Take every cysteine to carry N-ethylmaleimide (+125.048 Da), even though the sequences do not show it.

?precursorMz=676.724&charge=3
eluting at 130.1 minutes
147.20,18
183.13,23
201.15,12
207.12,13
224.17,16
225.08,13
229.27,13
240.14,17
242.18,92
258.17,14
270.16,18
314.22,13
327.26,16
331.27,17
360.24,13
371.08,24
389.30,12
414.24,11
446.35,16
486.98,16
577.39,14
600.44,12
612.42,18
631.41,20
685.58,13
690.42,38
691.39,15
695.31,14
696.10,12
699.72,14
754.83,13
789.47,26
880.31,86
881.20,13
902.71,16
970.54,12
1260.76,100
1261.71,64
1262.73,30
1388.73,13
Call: (ac)-NLGSLLKPGGFLVIMDALK, 85%
Elemental formula: C94H158N22O25S
Matched intensity: 65%
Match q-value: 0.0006
Protein match: Nicotinamide N-methyltransferase (NNMT, P40261)
Protein positions: 182-200
Species: Homo sapiens
Precursor neutral mass: 2027.150 Da
Interpreted peaks:
  147.20 y1
  242.18 a2
  270.16 b2
  314.22 y3-NH3
  327.26 b3
  331.27 y3
  414.24 b4
  446.35 y4
  577.39 y5
  612.42 a6
  690.42 y6
  691.39 y6 isotope
  695.31 y13(2+)
  789.47 y7
  880.31 y17(2+)
  902.71 y8
  1260.76 y12
  1261.71 y12 isotope
  1388.73 y13

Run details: The study covers Homo sapiens and Mus musculus. Conditions of this sample: extract: in-gel tryptic digest. Digestion was done with trypsin. Peptides were fragmented with HCD and the spectra were recorded on Orbitrap Fusion Lumos. Fragments were measured at unit resolution, so match them within 0.5 m/z.